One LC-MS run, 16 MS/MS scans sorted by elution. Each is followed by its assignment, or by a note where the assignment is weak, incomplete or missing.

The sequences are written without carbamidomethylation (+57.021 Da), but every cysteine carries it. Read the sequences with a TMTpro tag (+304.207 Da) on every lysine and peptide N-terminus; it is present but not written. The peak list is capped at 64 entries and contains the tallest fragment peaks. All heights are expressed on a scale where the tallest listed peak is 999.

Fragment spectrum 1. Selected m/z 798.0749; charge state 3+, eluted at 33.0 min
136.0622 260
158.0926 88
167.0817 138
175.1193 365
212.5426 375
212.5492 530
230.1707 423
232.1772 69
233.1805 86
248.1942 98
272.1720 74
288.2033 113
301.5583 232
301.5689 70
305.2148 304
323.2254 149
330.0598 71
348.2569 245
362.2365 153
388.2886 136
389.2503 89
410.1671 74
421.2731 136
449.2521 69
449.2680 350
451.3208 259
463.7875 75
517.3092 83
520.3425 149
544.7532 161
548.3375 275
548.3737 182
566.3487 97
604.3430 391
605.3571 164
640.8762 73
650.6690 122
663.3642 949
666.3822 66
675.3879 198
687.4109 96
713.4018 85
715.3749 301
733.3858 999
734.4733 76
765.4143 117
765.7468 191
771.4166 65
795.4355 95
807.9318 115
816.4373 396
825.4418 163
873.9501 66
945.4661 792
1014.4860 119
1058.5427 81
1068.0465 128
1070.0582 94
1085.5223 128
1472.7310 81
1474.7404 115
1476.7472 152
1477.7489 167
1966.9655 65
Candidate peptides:
  GSVNGGKAS[+79.9663]PDESQTLR selected as M+1 (confident, 98%)
Labelled peaks: 175.1193: y1+, 288.2033: y2+, 389.2503: y3+, 517.3092: y4+, 604.3430: y5+, 733.3858: y6+, 945.4661: y8+, 362.2365: b1+, 449.2680: b2+, 548.3375: b3+, 158.0926: y1-NH3+, 715.3749: y6-H2O+, 1014.4860: y9-H3PO4+, 1085.5223: y10-H3PO4+, 816.4373: y13-H3PO4++, 421.2731: a2+, 520.3425: a3+, 305.2148: intact tag

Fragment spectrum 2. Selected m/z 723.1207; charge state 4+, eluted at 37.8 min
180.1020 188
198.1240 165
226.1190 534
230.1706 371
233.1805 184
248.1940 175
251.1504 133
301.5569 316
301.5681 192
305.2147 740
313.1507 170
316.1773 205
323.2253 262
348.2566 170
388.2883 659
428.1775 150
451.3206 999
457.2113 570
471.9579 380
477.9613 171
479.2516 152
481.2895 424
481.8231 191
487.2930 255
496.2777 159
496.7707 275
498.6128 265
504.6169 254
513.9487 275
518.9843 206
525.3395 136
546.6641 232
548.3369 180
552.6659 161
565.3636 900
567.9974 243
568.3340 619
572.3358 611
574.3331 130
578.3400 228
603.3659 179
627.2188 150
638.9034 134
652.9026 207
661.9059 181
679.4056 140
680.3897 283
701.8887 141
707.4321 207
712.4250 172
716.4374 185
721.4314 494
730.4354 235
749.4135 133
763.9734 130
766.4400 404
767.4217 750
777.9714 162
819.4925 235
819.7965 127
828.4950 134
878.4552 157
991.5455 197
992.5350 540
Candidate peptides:
  RKS[+79.9663]SS[+79.9663]SVHLM[+15.9949]PQSN[+0.9840]NK (likely, 80%)
  anything else (unlikely, 20%)
Labelled peaks: 451.3206: y1+, 565.3636: y2+, 680.3897: y3+, 767.4217: y4+, 992.5350: y6+, 496.7707: y6++, 574.3331: b4++, 548.3369: y2-NH3+, 749.4135: y4-H2O+, 878.4552: y5-NH3+, 481.8231: b3-H3PO4++, 525.3395: b4-H3PO4++, 701.8887: b7-H3PO4++, 313.1507: int. PQS, 428.1775: int. PQSN[+0.9840], 305.2147: intact tag

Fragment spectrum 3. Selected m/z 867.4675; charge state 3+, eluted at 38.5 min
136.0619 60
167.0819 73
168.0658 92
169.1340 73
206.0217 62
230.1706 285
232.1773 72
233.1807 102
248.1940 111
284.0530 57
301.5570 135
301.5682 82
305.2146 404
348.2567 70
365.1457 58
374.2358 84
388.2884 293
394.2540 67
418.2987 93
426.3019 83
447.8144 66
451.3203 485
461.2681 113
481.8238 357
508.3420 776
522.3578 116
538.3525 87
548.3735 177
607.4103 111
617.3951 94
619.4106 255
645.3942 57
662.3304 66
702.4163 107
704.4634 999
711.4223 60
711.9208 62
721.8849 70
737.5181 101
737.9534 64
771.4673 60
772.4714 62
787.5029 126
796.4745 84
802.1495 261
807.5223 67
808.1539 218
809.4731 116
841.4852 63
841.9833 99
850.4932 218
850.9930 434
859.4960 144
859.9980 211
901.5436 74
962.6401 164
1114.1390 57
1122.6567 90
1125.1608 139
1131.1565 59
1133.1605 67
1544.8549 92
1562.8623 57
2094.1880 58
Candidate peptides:
  KRS[+79.9663]PTENVNT[+79.9663]PVGK selected as M+1 (confident, 98%)
Labelled peaks: 451.3203: y1+, 508.3420: y2+, 607.4103: y3+, 704.4634: y4+, 737.5181: b1+, 787.5029: y5-H3PO4+, 394.2540: y5-H3PO4++, 901.5436: y6-H3PO4+, 662.3304: y9-H2O++, 962.6401: b3-H3PO4+, 481.8238: b3-H3PO4++, 645.3942: b6-H3PO4++, 702.4163: b7-H3PO4++, 305.2146: intact tag

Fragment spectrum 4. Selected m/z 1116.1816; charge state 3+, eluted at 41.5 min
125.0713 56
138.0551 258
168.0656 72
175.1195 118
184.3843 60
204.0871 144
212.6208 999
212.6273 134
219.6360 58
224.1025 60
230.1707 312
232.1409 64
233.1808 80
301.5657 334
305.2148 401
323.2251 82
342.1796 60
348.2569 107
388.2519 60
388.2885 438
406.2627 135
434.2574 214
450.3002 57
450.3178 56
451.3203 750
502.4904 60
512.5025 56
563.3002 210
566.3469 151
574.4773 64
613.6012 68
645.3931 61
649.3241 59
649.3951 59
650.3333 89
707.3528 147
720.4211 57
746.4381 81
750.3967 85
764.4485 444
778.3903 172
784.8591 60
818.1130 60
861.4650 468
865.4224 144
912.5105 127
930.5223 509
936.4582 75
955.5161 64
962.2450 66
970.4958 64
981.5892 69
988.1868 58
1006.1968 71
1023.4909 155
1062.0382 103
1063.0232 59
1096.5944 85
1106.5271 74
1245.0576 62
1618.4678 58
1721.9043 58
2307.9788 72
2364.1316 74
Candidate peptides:
  EESGASASTS[+79.9663]PSEKTT[+79.9663]PS[+79.9663]PTDK (unlikely, 35%)
  EESGASASTSPS[+79.9663]EKTT[+79.9663]PS[+79.9663]PTDK (unlikely, 20%)
  EESGASASTS[+79.9663]PS[+79.9663]EKTTPS[+79.9663]PTDK (unlikely, 10%)
  EESGASASTSPSEKT[+79.9663]T[+79.9663]PS[+79.9663]PTDK (unlikely, 10%)
  anything else (unlikely, 25%)
These differ only in where the modification sits.
Labelled peaks (first sequence): 451.3203: y1+, 566.3469: y2+, 764.4485: y4+, 434.2574: b1+, 563.3002: b2+, 650.3333: b3+, 707.3528: b4+, 778.3903: b5+, 865.4224: b6+, 936.4582: b7+, 1023.4909: b8+, 746.4381: y4-H2O+, 930.5223: y6-H3PO4+, 1106.5271: b9-H2O+, 406.2627: a1+, 750.3967: a5+, 305.2148: intact tag

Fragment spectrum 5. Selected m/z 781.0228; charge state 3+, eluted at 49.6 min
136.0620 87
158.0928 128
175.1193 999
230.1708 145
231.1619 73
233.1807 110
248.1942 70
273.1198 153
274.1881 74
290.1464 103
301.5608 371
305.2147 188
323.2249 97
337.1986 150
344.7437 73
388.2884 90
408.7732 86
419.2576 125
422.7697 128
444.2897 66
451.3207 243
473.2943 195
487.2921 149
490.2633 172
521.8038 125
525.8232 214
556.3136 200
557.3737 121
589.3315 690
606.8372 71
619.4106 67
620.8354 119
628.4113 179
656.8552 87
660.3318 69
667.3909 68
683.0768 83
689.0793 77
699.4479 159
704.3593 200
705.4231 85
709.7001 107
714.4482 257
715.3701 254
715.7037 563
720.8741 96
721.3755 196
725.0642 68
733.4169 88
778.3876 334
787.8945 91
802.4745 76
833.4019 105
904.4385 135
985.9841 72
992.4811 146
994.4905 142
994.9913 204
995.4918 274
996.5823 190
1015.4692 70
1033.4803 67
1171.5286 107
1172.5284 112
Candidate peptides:
  RLAAQES[+79.9663]S[+79.9663]EAEDVTVDR selected as M+1 (confident, 99%)
Labelled peaks: 175.1193: y1+, 290.1464: y2+, 490.2633: y4+, 589.3315: y5+, 704.3593: y6+, 833.4019: y7+, 904.4385: y8+, 1033.4803: y9+, 231.1619: b1++, 323.2249: b3++, 422.7697: b5++, 487.2921: b6++, 158.0928: y1-NH3+, 273.1198: y2-NH3+, 1015.4692: y9-H2O+, 557.3737: b2-NH3+, 628.4113: b3-NH3+, 699.4479: b4-NH3+, 521.8038: b7-H3PO4++, 305.2147: intact tag

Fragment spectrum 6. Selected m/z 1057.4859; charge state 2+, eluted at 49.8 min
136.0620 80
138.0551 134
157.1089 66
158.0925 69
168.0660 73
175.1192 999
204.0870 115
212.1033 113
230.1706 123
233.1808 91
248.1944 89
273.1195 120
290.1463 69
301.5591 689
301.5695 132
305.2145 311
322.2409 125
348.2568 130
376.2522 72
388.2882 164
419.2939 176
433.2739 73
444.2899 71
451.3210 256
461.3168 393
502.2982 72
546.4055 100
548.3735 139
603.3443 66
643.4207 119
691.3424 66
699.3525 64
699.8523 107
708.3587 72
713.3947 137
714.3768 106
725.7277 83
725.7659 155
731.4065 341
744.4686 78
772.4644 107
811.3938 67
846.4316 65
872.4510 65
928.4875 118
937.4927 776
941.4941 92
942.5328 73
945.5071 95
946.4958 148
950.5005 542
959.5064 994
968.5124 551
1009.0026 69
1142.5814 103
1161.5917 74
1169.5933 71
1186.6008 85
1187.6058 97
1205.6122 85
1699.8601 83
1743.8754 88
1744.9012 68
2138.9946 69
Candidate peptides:
  RIS[+79.9663]ETS[+79.9663]EDQTLVDR selected as M+1 (likely, 65%)
  RIS[+79.9663]ET[+79.9663]SEDQTLVDR selected as M+1 (unlikely, 25%)
  RISET[+79.9663]S[+79.9663]EDQTLVDR selected as M+1 (unlikely, 5%)
These differ only in where the modification sits.
Labelled peaks (first sequence): 175.1192: y1+, 290.1463: y2+, 502.2982: y4+, 603.3443: y5+, 731.4065: y6+, 846.4316: y7+, 461.3168: b1+, 157.1089: y1-H2O+, 158.0925: y1-NH3+, 273.1195: y2-NH3+, 714.3768: y6-NH3+, 643.4207: b3-H3PO4+, 772.4644: b4-H3PO4+, 546.4055: a2+, 305.2145: intact tag

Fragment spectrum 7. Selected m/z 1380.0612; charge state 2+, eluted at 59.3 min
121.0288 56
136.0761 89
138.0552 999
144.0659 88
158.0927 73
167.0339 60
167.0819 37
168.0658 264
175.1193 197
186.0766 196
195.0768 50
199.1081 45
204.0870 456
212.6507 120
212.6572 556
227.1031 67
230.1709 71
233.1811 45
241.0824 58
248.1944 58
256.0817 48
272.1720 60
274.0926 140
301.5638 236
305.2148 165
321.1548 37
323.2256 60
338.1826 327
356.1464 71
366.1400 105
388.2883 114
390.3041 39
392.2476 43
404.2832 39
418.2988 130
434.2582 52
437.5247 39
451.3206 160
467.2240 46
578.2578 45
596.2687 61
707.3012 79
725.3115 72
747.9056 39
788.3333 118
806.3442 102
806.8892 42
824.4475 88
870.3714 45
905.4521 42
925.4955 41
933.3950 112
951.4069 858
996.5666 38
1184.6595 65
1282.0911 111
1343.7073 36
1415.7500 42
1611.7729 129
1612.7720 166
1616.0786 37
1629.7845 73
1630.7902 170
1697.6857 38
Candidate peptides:
  LYQDTRGS[+79.9663]YGS[+79.9663]DPEEEEYR selected as M+1 (unlikely, 35%)
  LYQDTRGSY[+79.9663]GS[+79.9663]DPEEEEYR selected as M+1 (unlikely, 30%)
  LYQDTRGS[+79.9663]Y[+79.9663]GSDPEEEEYR selected as M+1 (unlikely, 15%)
  anything else (unlikely, 20%)
These differ only in where the modification sits.
Labelled peaks (first sequence): 175.1193: y1+, 338.1826: y2+, 467.2240: y3+, 596.2687: y4+, 725.3115: y5+, 951.4069: y7+, 418.2988: b1+, 824.4475: b4+, 925.4955: b5+, 158.0927: y1-NH3+, 321.1548: y2-NH3+, 578.2578: y4-H2O+, 707.3012: y5-H2O+, 933.3950: y7-H2O+, 390.3041: a1+, 356.1464: int. PEE, 136.0761: imm. Y, 305.2148: intact tag

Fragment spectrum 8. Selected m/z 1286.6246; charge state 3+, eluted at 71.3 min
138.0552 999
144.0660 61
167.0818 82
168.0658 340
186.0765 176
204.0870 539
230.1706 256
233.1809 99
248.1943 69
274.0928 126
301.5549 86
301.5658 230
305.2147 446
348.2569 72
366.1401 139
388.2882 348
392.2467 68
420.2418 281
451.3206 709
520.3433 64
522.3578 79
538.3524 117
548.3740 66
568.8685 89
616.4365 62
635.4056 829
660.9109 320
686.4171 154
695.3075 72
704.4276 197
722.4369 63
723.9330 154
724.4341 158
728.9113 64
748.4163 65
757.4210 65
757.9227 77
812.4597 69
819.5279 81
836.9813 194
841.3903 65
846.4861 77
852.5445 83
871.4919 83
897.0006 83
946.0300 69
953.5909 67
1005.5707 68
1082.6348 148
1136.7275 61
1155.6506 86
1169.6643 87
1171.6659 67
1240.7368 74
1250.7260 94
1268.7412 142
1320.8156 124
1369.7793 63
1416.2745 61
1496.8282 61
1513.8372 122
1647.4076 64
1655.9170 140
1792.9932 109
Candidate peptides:
  DGKPYVSDS[+79.9663]PGQMVS[+79.9663]N[+0.9840]GVM[+15.9949]STAAVKSR (possible, 40%)
  DGKPYVS[+79.9663]DS[+79.9663]PGQMVSNGVM[+15.9949]STAAVKSR selected as M+1 (unlikely, 5%)
  anything else (possible, 55%)
Labelled peaks (first sequence): 1369.7793: y10+, 420.2418: b1+, 1169.6643: b5+, 1268.7412: b6+, 1250.7260: b6-H2O+, 392.2467: a1+, 305.2147: intact tag

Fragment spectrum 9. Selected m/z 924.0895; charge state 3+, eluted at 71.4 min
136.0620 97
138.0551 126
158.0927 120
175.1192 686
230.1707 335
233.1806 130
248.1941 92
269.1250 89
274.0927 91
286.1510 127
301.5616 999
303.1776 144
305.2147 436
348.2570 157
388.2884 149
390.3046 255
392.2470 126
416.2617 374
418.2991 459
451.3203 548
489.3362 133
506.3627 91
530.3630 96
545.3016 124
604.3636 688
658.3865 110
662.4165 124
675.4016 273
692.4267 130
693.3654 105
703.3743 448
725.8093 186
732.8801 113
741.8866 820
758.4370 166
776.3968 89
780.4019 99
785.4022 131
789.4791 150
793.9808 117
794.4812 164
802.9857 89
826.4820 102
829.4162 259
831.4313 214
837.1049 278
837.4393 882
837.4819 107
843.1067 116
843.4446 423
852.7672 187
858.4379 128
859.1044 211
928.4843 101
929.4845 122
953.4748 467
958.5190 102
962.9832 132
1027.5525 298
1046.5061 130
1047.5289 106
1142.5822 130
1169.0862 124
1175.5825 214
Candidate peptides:
  LADAM[+15.9949]AES[+79.9663]PSRDVVGS[+79.9663]GTELQR selected as M+1 (probable, 95%)
Labelled peaks: 175.1192: y1+, 303.1776: y2+, 416.2617: y3+, 545.3016: y4+, 703.3743: y6+, 418.2991: b1+, 489.3362: b2+, 604.3636: b3+, 675.4016: b4+, 158.0927: y1-NH3+, 286.1510: y2-NH3+, 829.4162: y8-H3PO4+, 928.4843: y9-H3PO4+, 1027.5525: y10-H3PO4+, 1142.5822: y11-H3PO4+, 693.3654: y13-H3PO4++, 741.8866: y14-H3PO4++, 758.4370: b5-CH4SO+, 958.5190: b7-CH4SO+, 390.3046: a1+, 305.2147: intact tag, 929.4845: y9-H3PO4+ M+1

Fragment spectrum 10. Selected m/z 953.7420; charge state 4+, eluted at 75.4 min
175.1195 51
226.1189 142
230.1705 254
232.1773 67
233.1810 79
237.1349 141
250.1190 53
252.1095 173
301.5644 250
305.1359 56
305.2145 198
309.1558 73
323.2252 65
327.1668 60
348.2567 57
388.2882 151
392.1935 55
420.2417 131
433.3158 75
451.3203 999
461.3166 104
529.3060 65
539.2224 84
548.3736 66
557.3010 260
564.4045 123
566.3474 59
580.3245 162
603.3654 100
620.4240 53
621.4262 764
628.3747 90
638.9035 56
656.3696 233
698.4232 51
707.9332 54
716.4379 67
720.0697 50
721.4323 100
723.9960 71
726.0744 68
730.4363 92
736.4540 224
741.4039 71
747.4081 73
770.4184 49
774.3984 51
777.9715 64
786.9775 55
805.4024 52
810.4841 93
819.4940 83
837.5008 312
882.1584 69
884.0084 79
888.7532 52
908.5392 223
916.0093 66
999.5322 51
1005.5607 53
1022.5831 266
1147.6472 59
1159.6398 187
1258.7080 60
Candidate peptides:
  RKS[+79.9663]SSSVHLM[+15.9949]EPQT[+79.9663]TVVHNATDGIK selected as M+1 (unlikely, 15%)
  RKSS[+79.9663]SSVHLM[+15.9949]EPQT[+79.9663]TVVHNATDGIK selected as M+1 (unlikely, 10%)
  RKSSSS[+79.9663]VHLM[+15.9949]EPQT[+79.9663]TVVHNATDGIK selected as M+1 (unlikely, 10%)
  RKS[+79.9663]SSSVHLM[+15.9949]EPQTT[+79.9663]VVHNATDGIK selected as M+1 (unlikely, 10%)
  anything else (possible, 55%)
These differ only in where the modification sits.
Labelled peaks (first sequence): 451.3203: y1+, 564.4045: y2+, 621.4262: y3+, 736.4540: y4+, 837.5008: y5+, 908.5392: y6+, 1022.5831: y7+, 1159.6398: y8+, 580.3245: y8++, 1258.7080: y9+, 420.2417: y9+++, 461.3166: b1+, 1147.6472: b4+, 819.4940: y5-H2O+, 1005.5607: y7-NH3+, 730.4363: b8-H3PO4++, 770.4184: b8-H2O++, 786.9775: b9-H3PO4++, 226.1189: int. PQ, 237.1349: int. VH, 252.1095: int. HN, 305.2145: intact tag

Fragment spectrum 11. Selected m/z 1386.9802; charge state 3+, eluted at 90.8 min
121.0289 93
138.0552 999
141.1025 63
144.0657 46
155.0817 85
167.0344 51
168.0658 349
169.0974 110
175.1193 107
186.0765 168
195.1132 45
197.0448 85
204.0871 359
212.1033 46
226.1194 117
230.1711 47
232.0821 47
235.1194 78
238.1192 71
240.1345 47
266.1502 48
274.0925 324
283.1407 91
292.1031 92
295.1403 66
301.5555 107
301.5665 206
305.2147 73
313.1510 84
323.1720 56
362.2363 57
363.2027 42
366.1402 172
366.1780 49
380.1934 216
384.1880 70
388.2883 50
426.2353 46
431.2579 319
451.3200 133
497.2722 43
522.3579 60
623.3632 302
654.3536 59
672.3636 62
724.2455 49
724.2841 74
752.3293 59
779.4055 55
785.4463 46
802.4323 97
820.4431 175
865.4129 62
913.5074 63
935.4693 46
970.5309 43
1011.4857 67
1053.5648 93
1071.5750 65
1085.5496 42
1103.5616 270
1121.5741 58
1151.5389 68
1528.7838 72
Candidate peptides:
  GS[+79.9663]PGSIQGTPCPGTQLGPQPAASPSQLPADQS[+79.9663]PHTLR selected as M+2 (probable, 90%)
Labelled peaks: 175.1193: y1+, 623.3632: y5+, 362.2363: b1+, 1011.4857: b7+, 820.4431: y7-H3PO4+, 935.4693: y8-H3PO4+, 1103.5616: y10-H3PO4+, 1528.7838: y14-H3PO4+, 431.2579: b2-H3PO4+, 672.3636: b5-H3PO4+, 752.3293: b5-H2O+, 785.4463: b6-H3PO4+, 865.4129: b6-H2O+, 913.5074: b7-H3PO4+, 970.5309: b8-H3PO4+, 1071.5750: b9-H3PO4+, 1151.5389: b9-H2O+, 240.1345: int. PAA, 283.1407: int. GPQ, 295.1403: int. PSQ-H2O, 313.1510: int. PSQ, 323.1720: int. PQP, 380.1934: int. GPQP, 384.1880: int. QGTP, 426.2353: int. PSQL, 497.2722: int. PGTQL, 305.2147: intact tag

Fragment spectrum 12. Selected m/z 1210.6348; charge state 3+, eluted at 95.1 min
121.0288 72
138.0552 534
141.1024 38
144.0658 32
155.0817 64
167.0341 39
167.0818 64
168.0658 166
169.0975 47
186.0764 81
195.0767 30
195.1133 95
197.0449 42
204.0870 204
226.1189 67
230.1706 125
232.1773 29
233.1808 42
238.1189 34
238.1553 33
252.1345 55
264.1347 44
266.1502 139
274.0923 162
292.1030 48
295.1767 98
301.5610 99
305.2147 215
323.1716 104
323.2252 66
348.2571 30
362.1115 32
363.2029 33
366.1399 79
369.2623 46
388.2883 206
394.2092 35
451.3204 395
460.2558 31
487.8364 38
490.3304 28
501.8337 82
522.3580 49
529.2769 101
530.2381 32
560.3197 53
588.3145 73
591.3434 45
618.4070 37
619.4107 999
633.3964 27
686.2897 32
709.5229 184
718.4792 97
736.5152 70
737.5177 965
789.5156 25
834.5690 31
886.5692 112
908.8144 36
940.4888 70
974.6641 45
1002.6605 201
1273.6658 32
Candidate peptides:
  KPPAPPS[+79.9663]PVQSQSPSTNWS[+79.9663]PAVPAK selected as M+2 (unlikely, 35%)
  KPPAPPS[+79.9663]PVQSQS[+79.9663]PSTNWSPAVPAK selected as M+2 (unlikely, 20%)
  KPPAPPS[+79.9663]PVQSQSPS[+79.9663]TNWSPAVPAK selected as M+2 (unlikely, 5%)
  KPPAPPSPVQSQS[+79.9663]PSTNWS[+79.9663]PAVPAK selected as M+2 (unlikely, 5%)
  anything else (unlikely, 35%)
These differ only in where the modification sits.
Labelled peaks (first sequence): 451.3204: y1+, 522.3580: y2+, 619.4107: y3+, 718.4792: y4+, 789.5156: y5+, 886.5692: y6+, 737.5177: b1+, 369.2623: b1++, 834.5690: b2+, 1002.6605: b4+, 501.8337: b4++, 633.3964: b7-H3PO4++, 709.5229: a1+, 974.6641: a4+, 141.1024: int. PA-CO, 169.0975: int. PA, 195.1133: int. PP, 266.1502: int. PPA, 362.1115: int. PPS[+79.9663], 363.2029: int. PPAP, 460.2558: int. PPAPP, 686.2897: int. PPS[+79.9663]PVQ, 305.2147: intact tag

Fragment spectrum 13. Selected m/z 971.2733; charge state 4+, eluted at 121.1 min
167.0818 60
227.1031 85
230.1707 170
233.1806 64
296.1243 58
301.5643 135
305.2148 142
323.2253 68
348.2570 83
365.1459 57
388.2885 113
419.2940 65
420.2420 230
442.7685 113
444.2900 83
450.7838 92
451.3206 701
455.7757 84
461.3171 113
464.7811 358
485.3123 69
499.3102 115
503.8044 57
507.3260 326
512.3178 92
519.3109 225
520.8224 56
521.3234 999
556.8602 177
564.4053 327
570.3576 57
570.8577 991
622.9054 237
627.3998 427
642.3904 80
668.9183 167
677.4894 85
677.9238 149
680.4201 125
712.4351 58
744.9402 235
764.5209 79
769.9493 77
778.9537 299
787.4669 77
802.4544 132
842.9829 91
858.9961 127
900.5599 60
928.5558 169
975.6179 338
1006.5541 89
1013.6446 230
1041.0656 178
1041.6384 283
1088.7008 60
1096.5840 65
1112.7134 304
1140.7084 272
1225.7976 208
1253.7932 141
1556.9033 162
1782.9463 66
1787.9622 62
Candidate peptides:
  RPTPATLVLTSDQSS[+79.9663]PEIDEDRIPNSLLK selected as M+1 (probable, 90%)
  RPTPATLVLTSDQS[+79.9663]SPEIDEDRIPNSLLK selected as M+1 (unlikely, 5%)
These differ only in where the modification sits.
Labelled peaks (first sequence): 451.3206: y1+, 564.4053: y2+, 677.4894: y3+, 764.5209: y4+, 975.6179: y6+, 1088.7008: y7+, 622.9054: y8++, 680.4201: y9++, 744.9402: y10++, 802.4544: y11++, 858.9961: y12++, 461.3171: b1+, 928.5558: b6+, 464.7811: b6++, 1041.6384: b7+, 521.3234: b7++, 1140.7084: b8+, 570.8577: b8++, 1253.7932: b9+, 627.3998: b9++, 677.9238: b10++, 1556.9033: b12+, 778.9537: b12++, 842.9829: b13++, 1006.5541: y15-H3PO4++, 642.3904: b3-NH3+, 455.7757: b6-H2O++, 512.3178: b7-H2O++, 668.9183: b10-H2O++, 712.4351: b11-H2O++, 769.9493: b12-H2O++, 900.5599: a6+, 1013.6446: a7+, 1112.7134: a8+, 1225.7976: a9+, 227.1031: int. PE, 305.2148: intact tag

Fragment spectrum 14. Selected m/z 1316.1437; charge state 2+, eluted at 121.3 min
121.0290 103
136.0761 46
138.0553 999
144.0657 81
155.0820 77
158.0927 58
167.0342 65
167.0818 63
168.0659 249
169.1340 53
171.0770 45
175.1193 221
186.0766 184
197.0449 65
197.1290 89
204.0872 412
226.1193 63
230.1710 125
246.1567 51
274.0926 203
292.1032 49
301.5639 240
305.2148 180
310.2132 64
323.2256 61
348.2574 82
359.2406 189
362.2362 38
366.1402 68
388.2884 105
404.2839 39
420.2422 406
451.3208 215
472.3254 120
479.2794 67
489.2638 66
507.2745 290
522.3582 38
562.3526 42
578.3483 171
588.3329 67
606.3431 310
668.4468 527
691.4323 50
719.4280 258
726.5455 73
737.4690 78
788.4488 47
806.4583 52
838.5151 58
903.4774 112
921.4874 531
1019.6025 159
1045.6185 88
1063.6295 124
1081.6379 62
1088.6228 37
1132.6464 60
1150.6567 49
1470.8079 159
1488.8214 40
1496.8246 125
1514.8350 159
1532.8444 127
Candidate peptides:
  NSVLS[+79.9663]DPGLDSPQTS[+79.9663]PVILAR selected as M+1 (likely, 80%)
  anything else (unlikely, 20%)
Labelled peaks: 175.1193: y1+, 246.1567: y2+, 359.2406: y3+, 472.3254: y4+, 668.4468: y6+, 158.0927: y1-NH3+, 737.4690: y7-H3PO4+, 838.5151: y8-H3PO4+, 1063.6295: y10-H3PO4+, 1150.6567: y11-H3PO4+, 1532.8444: y15-H3PO4+, 489.2638: b2-NH3+, 588.3329: b3-NH3+, 305.2148: intact tag

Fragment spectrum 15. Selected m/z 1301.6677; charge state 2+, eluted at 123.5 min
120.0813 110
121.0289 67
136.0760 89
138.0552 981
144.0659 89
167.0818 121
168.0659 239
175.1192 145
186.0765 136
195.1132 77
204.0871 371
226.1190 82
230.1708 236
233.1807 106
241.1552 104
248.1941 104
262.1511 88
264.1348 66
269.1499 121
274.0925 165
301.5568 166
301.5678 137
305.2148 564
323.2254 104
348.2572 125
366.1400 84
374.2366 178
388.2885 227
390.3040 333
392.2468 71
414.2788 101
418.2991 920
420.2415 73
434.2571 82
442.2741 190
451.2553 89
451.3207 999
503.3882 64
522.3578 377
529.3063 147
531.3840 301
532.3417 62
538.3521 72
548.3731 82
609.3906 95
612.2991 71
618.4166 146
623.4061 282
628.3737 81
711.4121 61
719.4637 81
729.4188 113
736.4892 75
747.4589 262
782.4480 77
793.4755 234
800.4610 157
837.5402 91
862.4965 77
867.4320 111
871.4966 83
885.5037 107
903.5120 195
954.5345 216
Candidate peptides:
  LISESS[+79.9663]PM[+15.9949]NEFETLTAK selected as M+1 (likely, 65%)
  LISES[+79.9663]SPM[+15.9949]NEFETLTAK selected as M+1 (unlikely, 25%)
These differ only in where the modification sits.
Labelled peaks (first sequence): 451.3207: y1+, 522.3578: y2+, 623.4061: y3+, 736.4892: y4+, 837.5402: y5+, 418.2991: b1+, 531.3840: b2+, 618.4166: b3+, 747.4589: b4+, 719.4637: y4-NH3+, 903.5120: b6-H3PO4+, 390.3040: a1+, 503.3882: a2+, 120.0813: imm. F, 305.2148: intact tag

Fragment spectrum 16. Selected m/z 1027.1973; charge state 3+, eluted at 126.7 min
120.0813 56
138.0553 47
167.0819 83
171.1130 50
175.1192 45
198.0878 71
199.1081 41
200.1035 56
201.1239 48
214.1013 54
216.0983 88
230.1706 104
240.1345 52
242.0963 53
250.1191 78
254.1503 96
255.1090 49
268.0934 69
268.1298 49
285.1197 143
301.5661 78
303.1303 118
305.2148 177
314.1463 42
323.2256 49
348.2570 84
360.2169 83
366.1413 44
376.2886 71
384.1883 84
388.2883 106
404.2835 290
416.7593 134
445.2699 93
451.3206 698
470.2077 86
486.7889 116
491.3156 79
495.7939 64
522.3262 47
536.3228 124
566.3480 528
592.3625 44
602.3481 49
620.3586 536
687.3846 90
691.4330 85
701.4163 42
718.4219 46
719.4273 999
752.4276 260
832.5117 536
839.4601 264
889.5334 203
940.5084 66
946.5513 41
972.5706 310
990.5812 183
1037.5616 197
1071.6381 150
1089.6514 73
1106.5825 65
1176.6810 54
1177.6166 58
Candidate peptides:
  VSEVIGTVSNTVAQNAS[+79.9663]PTSWDK selected as M+1 (probable, 90%)
  VSEVIGTVSNT[+79.9663]VAQNASPTSWDK selected as M+1 (unlikely, 5%)
These differ only in where the modification sits.
Labelled peaks (first sequence): 451.3206: y1+, 566.3480: y2+, 752.4276: y3+, 839.4601: y4+, 940.5084: y5+, 1037.5616: y6+, 404.2835: b1+, 491.3156: b2+, 620.3586: b3+, 719.4273: b4+, 832.5117: b5+, 889.5334: b6+, 990.5812: b7+, 1089.6514: b8+, 1176.6810: b9+, 1106.5825: y7-H3PO4+, 1177.6166: y8-H3PO4+, 602.3481: b3-H2O+, 701.4163: b4-H2O+, 972.5706: b7-H2O+, 1071.6381: b8-H2O+, 376.2886: a1+, 592.3625: a3+, 691.4330: a4+, 171.1130: int. IG, 198.0878: int. NT-H2O, 199.1081: int. PT, 200.1035: int. AQ, 201.1239: int. TV, 216.0983: int. NT, 285.1197: int. SNT-H2O, 303.1303: int. SNT, 314.1463: int. AQN, 305.2148: intact tag

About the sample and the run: Origin (species): Mus musculus. Sample conditions: material: brain. Cleaved with trypsin. The instrument in this experiment was Q Exactive HF; ions were fragmented by HCD.